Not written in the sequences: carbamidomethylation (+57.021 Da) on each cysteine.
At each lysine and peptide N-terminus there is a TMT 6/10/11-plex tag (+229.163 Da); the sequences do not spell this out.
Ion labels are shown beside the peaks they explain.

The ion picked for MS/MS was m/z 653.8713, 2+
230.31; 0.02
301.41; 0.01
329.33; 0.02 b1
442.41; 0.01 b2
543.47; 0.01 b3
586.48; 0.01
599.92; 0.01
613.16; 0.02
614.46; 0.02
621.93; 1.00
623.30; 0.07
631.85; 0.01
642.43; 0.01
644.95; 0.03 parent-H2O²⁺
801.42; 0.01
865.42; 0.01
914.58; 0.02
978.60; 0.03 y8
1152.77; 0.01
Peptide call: VLTVM(ox)NQTR (fairly confident)
Modifications: oxidation on M5 | Formula: C52[13C]4H100N15[15N]O17S | Intensity explained: 8% | Bonds covered: 3 of 8 | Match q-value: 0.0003 | Protein: Ribosomal protein L35 (PAPYR_811, A0ABQ8UV86) | Taxon: Paratrimastix pyriformis

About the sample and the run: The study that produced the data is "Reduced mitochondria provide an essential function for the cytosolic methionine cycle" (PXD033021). Sampled organism(s): Paratrimastix pyriformis. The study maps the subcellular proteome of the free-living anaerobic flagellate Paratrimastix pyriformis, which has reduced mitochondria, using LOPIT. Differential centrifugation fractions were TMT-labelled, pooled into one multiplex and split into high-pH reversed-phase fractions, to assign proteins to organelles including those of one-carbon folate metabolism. Differential centrifugation fractions (9 pellets plus cytosol); SP3 trypsin digestion; TMT10plex labelling; pooled and high-pH reversed-phase fractionated into 8 fractions; nanoLC on 50 cm EASY-Spray column, Orbitrap Fusion SPS-MS3. Conditions of this sample: material: cells; tmt channels: differential centrifugation subcellular fractions (LOPIT). Digestion was done with trypsin. Spectra were recorded on Orbitrap Fusion using CID fragmentation. Low-resolution MS/MS; allow 0.5 m/z on fragment masses.